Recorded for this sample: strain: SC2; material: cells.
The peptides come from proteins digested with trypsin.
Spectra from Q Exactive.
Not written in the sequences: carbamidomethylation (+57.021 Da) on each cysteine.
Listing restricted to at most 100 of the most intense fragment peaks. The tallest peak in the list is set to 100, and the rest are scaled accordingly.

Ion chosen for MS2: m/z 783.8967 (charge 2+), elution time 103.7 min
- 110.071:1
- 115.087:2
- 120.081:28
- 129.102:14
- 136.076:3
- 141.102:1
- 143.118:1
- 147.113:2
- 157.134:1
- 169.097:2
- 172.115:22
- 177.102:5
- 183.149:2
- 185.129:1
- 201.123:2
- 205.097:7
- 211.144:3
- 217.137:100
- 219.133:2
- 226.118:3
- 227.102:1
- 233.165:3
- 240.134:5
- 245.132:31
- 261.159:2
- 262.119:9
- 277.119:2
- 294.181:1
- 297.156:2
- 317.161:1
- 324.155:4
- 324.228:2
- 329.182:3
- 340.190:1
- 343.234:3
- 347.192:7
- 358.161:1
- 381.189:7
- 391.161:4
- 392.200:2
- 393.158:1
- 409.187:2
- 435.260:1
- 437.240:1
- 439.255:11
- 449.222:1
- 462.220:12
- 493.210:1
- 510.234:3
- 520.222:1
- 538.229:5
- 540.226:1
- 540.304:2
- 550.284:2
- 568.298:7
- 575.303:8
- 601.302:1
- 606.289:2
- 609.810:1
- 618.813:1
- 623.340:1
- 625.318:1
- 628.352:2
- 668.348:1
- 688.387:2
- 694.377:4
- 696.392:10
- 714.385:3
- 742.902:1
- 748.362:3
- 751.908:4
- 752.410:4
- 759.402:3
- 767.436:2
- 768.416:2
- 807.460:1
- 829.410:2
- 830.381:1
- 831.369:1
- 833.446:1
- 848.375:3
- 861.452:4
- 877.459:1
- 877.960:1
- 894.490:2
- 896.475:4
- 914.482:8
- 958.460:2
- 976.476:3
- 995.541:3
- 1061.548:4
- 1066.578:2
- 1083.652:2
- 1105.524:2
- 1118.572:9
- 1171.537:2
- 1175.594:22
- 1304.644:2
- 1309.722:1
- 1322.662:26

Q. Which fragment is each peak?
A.
F immonium: 120.081
internal FG-CO: 177.102
internal PL-CO: 183.149
y2-NH3: 201.123
internal FG: 205.097
internal PL: 211.144
a2: 217.137
internal EP: 227.102
internal IF-CO: 233.165
b2: 245.132
internal IF: 261.159
internal FGG: 262.119
internal FE: 277.119
internal PLL: 324.228
y3-H2O: 329.182
y3: 347.192
internal LDE: 358.161
internal GGFE: 391.161
b3: 392.200
internal FGGF: 409.187
internal PLLD: 439.255
b4: 449.222
y4: 462.220
internal PLLDE: 568.298
y5: 575.303
y6: 688.387
internal PLLDEK: 696.392
y7-H2O: 767.436
y7-NH3: 768.416
y8-H2O: 896.475
y8: 914.482
y9: 1061.548
y10: 1118.572
y11: 1175.594
y12-H2O: 1304.644
y12: 1322.662

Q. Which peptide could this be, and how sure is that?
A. MIFGGFEPLLDEKA (confidence 0.99)